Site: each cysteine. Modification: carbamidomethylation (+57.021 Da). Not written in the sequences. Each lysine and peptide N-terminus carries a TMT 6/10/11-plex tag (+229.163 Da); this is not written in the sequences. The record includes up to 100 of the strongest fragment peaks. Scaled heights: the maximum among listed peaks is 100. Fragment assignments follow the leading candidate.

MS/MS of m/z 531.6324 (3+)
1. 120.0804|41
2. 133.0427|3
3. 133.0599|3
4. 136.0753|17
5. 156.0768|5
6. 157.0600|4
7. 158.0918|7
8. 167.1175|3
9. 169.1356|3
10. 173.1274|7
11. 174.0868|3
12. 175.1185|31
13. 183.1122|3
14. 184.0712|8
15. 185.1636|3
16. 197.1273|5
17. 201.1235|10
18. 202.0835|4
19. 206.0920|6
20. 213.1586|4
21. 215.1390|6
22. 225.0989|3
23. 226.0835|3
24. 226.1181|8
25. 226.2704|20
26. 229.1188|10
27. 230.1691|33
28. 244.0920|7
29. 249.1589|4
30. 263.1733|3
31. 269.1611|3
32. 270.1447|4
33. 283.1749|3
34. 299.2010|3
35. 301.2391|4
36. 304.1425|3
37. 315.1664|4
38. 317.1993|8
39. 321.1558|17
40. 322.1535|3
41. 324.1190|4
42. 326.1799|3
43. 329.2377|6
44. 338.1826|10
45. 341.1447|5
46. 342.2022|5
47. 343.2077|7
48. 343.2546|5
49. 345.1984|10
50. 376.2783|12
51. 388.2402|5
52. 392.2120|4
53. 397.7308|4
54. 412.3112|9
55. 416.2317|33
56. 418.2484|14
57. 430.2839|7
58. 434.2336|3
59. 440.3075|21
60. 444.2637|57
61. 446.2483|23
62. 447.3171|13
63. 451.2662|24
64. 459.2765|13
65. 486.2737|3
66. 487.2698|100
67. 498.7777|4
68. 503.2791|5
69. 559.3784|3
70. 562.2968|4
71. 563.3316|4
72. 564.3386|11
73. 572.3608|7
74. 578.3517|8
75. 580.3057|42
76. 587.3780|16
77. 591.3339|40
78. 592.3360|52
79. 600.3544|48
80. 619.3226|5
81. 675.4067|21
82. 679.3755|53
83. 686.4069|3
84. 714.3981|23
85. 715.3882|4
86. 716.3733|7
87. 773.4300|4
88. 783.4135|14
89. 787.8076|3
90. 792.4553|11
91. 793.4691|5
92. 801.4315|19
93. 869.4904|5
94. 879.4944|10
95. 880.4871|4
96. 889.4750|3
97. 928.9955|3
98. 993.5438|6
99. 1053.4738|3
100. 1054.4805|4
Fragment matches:
m/z 175.1185: y_1 +R
m/z 338.1826: y_2 +Y
m/z 451.2662: y_3 +I
m/z 580.3057: y_4 +E
m/z 679.3755: y_5 +V
m/z 792.4553: y_6 +L
m/z 879.4944: y_7 +S
m/z 993.5438: y_8 +N
m/z 345.1984: b_1 +D
m/z 416.2317: b_2 +A
m/z 487.2698: b_3 +A
m/z 600.3544: b_4 +I
m/z 714.3981: b_5 +N
m/z 801.4315: b_6 +S
m/z 158.0918: y_1-NH3
m/z 321.1558: y_2-NH3
m/z 434.2336: y_3-NH3
m/z 562.2968: y_4-H2O
m/z 783.4135: b_6-H2O
m/z 317.1993: a_1
m/z 388.2402: a_2
m/z 459.2765: a_3
m/z 572.3608: a_4
m/z 686.4069: a_5
m/z 773.4300: a_6
m/z 173.1274: int(SL-CO)
m/z 174.0868: int(NS-CO)
m/z 183.1122: int(SL-H2O)
m/z 184.0712: int(NS-H2O)
m/z 185.1636: int(LV-CO)
m/z 201.1235: int(SL)
m/z 202.0835: int(NS)
m/z 213.1586: int(LV)
m/z 229.1188: int(VE)
m/z 315.1664: int(INS)
m/z 342.2022: int(LVE)
m/z 136.0753: Y immonium
m/z 230.1691: whole tag
Interpretation: DAAINSLVEIYR (near certain)
Mods: only the fixed ones | Precursor error: -1.2 ppm | Explained intensity: 53% | Bond coverage: 11 of 11 | Source protein: CLIP-associating protein 1 (CLASP1, Q7Z460) | Position in protein: 185-196 | Stretches of unproven order: none

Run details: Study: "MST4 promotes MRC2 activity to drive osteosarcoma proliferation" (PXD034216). Taxonomy: Homo sapiens. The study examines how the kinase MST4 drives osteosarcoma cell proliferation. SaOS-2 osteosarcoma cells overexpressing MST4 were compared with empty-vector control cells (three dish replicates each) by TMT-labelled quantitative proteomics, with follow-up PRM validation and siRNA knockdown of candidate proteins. Experimental condition: strain: SaOS-2; material: osteosarcoma cells; tmt mix: MST4 overexpression and empty vector control, three replicates each. Digestion of the proteins employed trypsin. MS/MS on Orbitrap Fusion, fragmentation by HCD.